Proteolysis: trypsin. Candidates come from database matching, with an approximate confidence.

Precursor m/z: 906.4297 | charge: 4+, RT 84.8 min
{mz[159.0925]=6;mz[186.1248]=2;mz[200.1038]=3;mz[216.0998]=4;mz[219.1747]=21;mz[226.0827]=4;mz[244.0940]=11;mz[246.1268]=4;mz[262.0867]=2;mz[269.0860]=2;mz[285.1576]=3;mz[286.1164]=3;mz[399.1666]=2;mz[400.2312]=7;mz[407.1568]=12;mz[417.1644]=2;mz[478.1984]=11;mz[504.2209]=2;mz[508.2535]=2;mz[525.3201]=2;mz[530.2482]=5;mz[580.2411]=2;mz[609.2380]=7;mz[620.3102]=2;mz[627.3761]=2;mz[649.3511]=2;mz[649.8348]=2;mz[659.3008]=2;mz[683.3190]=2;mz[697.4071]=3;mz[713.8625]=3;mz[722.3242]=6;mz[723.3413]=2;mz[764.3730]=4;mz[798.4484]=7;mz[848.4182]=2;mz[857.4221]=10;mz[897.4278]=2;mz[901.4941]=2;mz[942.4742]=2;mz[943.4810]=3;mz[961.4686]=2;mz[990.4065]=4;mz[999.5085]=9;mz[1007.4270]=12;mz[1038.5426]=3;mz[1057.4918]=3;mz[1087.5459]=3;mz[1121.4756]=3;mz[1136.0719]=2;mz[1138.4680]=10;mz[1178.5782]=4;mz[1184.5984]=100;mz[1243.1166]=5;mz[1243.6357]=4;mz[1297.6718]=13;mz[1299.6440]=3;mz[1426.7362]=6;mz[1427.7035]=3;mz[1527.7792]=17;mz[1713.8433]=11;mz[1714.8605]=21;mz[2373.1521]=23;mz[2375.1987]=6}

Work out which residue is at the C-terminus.
That is lysine (K).

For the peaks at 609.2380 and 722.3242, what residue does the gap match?
The gap comes to 113.0862. The residue that fits is leucine or isoleucine (L/I), residue mass 113.0841.

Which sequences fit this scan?
NEYAMIGNNMITC[+57.0215]INGIWTELPMC[+57.0215]VATHQLK [99%]

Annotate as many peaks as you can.
525.32 [y4] | 697.41 [y6] | 1087.55 [y9] | 1184.60 [y10] | 1297.67 [y11] | 649.35 [y11++] | 1426.74 [y12] | 713.86 [y12++] | 1527.78 [y13] | 764.37 [y13++] | 1713.84 [y14] | 857.42 [y14++] | 942.47 [y16++] | 999.51 [y17++] | 1136.07 [y19++] | 1243.12 [y21++] | 244.09 [b2] | 407.16 [b3] | 478.20 [b4] | 609.24 [b5] | 722.32 [b6] | 1007.43 [b9] | 1138.47 [b10] | 848.42 [y14-H2O++] | 1299.64 [y22-H2O++] | 226.08 [b2-H2O] | 990.41 [b9-NH3] | 216.10 [a2] | 262.09 [internal TC[+57.0215]] | 285.16 [internal IGN] | 286.12 [internal GNN] | 159.09 [imm. W] | 1714.86 [y14 isotope]

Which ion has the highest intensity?
m/z 1184.5984, ion y10, the last 10 residues (PMCVATHQLK), charge 1+.

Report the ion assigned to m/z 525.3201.
Assignment for m/z 525.3201: y4, i.e. the last 4 residues (HQLK), charge 1+.

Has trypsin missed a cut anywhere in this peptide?
No.